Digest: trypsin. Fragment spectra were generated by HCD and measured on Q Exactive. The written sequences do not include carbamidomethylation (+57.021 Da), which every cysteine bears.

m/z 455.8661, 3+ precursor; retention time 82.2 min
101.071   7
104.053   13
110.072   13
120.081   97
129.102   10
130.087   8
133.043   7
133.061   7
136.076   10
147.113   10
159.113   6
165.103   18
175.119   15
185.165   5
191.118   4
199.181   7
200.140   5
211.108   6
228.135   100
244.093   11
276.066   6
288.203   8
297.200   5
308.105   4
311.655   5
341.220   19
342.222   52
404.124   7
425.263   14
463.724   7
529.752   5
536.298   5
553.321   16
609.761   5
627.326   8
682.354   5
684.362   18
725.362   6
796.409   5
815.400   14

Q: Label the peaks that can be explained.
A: y1 (175.119), y2 (288.203), y3 (425.263), y4 (553.321), y5 (684.362), y6 (815.400), y8^2+ (529.752), y9^2+ (609.761), b2 (308.105), y4-NH3 (536.298), y7-NH3^2+ (463.724), internal DQ (244.093), internal CD (276.066), internal CDQ (404.124), immonium Q (101.071), immonium M (104.053), immonium H (110.072), immonium F (120.081), immonium C(cam) (133.043)

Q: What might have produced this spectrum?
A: FCDQMMQHLR - almost certain

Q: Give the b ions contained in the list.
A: b2.

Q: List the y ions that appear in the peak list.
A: y1, y2, y3, y4, y5, y6, y8 and y9.

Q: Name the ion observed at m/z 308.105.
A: What appears at m/z 308.105 is b2, namely the first 2 residues (FC), charge 1+.